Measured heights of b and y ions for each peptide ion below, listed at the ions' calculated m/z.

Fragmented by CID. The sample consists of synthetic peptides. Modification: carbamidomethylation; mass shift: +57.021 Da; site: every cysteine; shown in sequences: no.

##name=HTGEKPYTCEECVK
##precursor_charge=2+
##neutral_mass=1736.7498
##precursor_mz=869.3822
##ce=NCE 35
246.181 (0.4)[y2] 296.135 (2.0)[b3] 406.212 (11.4)[y3] 407.198 (13.8)[b7 2+] 425.178 (16.0)[b4] 535.254 (26.1)[y4] 537.737 (0.8)[b9 2+] 544.723 (1.8)[y8 2+] 553.273 (28.3)[b5] 593.249 (0.9)[y9 2+]
650.326 (1.2)[b6] 657.297 (5.4)[y10 2+] 664.297 (2.3)[y5] 666.780 (5.1)[b11 2+] 721.818 (6.3)[y11 2+] 750.329 (16.8)[y12 2+] 800.853 (36.8)[y13 2+] 813.389 (8.6)[b7] 824.328 (28.6)[y6] 914.437 (5.3)[b8]
925.375 (8.3)[y7] 1074.467 (1.0)[b9] 1088.439 (3.4)[y8] 1185.491 (100.0)[y9] 1203.510 (15.6)[b10] 1313.586 (26.2)[y10] 1332.552 (11.0)[b11] 1442.629 (1.7)[y11] 1492.583 (1.9)[b12] 1499.651 (27.6)[y12]
1591.652 (0.6)[b13]

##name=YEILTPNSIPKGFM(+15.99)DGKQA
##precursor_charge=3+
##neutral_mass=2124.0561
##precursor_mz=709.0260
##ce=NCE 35
202.119 (1.1)[y4 2+] 218.114 (0.8)[y2] 293.113 (18.2)[b2] 333.150 (0.6)[y6 2+] 346.208 (0.4)[y3] 403.230 (1.7)[y4] 406.197 (10.6)[b3] 435.195 (0.8)[y8 2+] 499.242 (1.1)[y9 2+] 518.257 (1.7)[y5]
519.281 (6.4)[b4] 547.769 (4.5)[y10 2+] 604.311 (3.9)[y11 2+] 620.329 (12.3)[b5] 647.827 (6.0)[y12 2+] 665.292 (9.2)[y6] 717.382 (1.7)[b6] 730.893 (0.9)[b13 2+] 753.375 (61.6)[y14 2+] 803.898 (64.2)[y15 2+]
804.411 (64.2)[b14 2+] 812.361 (5.0)[y7] 860.440 (73.9)[y16 2+] 869.382 (2.7)[y8] 890.435 (4.0)[b16 2+] 916.982 (100.0)[y17 2+] 918.457 (23.5)[b8] 954.482 (9.4)[b17 2+] 981.504 (8.0)[y18 2+] 997.477 (2.0)[y9]
1018.512 (6.8)[b18 2+] 1031.541 (1.8)[b9] 1094.530 (2.5)[y10] 1128.594 (0.5)[b10] 1207.614 (0.5)[y11] 1256.688 (0.4)[b11] 1294.646 (0.2)[y12] 1505.742 (0.1)[y14]

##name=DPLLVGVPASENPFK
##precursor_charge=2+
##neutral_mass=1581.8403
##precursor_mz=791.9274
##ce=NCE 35
294.181 (0.2)[y2] 326.171 (10.3)[b3] 391.234 (1.5)[y3] 396.698 (0.2)[y7 2+] 439.255 (18.8)[b4] 445.224 (0.3)[y8 2+] 505.277 (2.0)[y4] 523.269 (0.1)[y10 2+] 538.324 (27.5)[b5] 572.803 (0.2)[y11 2+]
595.345 (14.4)[b6] 629.346 (1.0)[y12 2+] 634.320 (1.1)[y5] 685.888 (0.6)[y13 2+] 694.413 (64.0)[b7] 721.352 (2.0)[y6] 734.414 (1.2)[y14 2+] 862.503 (0.9)[b9] 889.441 (100.0)[y8] 949.535 (0.7)[b10]
988.510 (11.1)[y9] 1045.531 (60.9)[y10] 1078.578 (1.1)[b11] 1144.600 (31.8)[y11] 1192.621 (1.7)[b12] 1257.684 (3.8)[y12] 1289.674 (0.1)[b13] 1370.768 (0.2)[y13] 1436.742 (0.5)[b14]

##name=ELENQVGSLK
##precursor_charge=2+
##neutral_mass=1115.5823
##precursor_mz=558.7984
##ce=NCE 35
503.319 (100.0)[y5] 614.278 (10.9)[b5] 631.377 (32.8)[y6] 713.346 (7.8)[b6] 745.420 (77.2)[y7] 770.368 (6.2)[b7] 857.400 (7.1)[b8] 874.463 (42.2)[y8] 970.484 (3.8)[b9] 987.547 (1.1)[y9]

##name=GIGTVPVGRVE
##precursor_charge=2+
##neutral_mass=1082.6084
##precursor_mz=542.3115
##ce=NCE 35
171.113 (0.7)[b2] 228.134 (0.6)[b3] 247.129 (0.9)[y2] 280.164 (0.1)[y5 2+] 329.182 (6.6)[b4] 378.224 (0.9)[y7 2+] 403.230 (0.6)[y3] 419.251 (0.5)[b9 2+] 428.250 (32.3)[b5] 457.259 (3.4)[y9 2+]
460.251 (5.5)[y4] 468.785 (3.8)[b10 2+] 513.801 (0.2)[y10 2+] 525.303 (0.9)[b6] 559.320 (0.9)[y5] 624.372 (1.9)[b7] 656.373 (100.0)[y6] 681.393 (0.3)[b8] 755.441 (6.9)[y7] 837.494 (1.6)[b9]
856.489 (0.7)[y8] 913.510 (3.2)[y9] 936.562 (1.2)[b10]

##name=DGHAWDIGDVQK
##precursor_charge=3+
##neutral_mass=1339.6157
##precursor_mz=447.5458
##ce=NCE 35
138.089 (0.1)[y2 2+] 147.113 (2.2)[y1] 173.056 (1.3)[b2] 191.079 (0.2)[b4 2+] 245.137 (1.0)[y4 2+] 273.648 (6.1)[y5 2+] 275.171 (1.7)[y2] 284.119 (2.8)[b5 2+] 310.115 (0.5)[b3] 330.190 (16.2)[y6 2+]
341.633 (14.8)[b6 2+] 374.240 (8.1)[y3] 381.152 (1.4)[b4] 387.703 (3.1)[y7 2+] 398.175 (41.2)[b7 2+] 426.685 (11.8)[b8 2+] 484.199 (3.5)[b9 2+] 489.267 (9.6)[y4] 516.261 (0.4)[y9 2+] 533.733 (4.1)[b10 2+]
546.288 (100.0)[y5] 567.231 (5.1)[b5] 584.791 (3.8)[y10 2+] 597.762 (6.2)[b11 2+] 613.302 (1.2)[y11 2+] 659.372 (6.0)[y6] 682.258 (36.1)[b6] 774.399 (1.0)[y7] 795.342 (3.6)[b7] 852.363 (0.2)[b8]
967.390 (0.7)[b9] 1066.459 (0.1)[b10]